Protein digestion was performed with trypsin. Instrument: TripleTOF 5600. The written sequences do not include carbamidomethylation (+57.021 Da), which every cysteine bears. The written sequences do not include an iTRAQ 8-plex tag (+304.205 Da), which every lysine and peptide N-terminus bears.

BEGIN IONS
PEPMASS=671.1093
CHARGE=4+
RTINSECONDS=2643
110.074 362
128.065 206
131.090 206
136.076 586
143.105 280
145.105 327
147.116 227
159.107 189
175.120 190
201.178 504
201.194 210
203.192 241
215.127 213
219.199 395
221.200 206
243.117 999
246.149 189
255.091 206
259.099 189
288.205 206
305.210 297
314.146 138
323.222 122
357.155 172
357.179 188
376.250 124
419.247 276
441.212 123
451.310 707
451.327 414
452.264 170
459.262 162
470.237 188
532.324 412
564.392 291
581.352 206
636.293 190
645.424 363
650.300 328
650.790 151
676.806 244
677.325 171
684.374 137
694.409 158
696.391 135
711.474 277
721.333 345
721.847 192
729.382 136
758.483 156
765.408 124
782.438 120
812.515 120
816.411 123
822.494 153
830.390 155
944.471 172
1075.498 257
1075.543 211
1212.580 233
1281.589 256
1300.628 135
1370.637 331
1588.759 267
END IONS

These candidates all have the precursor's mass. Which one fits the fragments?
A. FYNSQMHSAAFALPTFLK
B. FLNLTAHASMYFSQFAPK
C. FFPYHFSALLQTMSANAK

FYNSQMHSAAFALPTFLK, option A. b and y ion matches: 14 for A, 1 for B and 2 for C.

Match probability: 0.99
Fragment annotation: y1 451.310, imm Y 136.076, imm H 110.074, b10^2 721.333, b9 1370.637, b8^2 650.300, intact tag 305.210, y2 564.392, y3 711.474, b11 1588.759, b6 1075.498, b8-H2O 1281.589, b9-H2O^2 676.806, b7 1212.580, b5 944.471, b9-NH3^2 677.325, b12^2 830.390, b3 729.382, b4 816.411, y4 812.515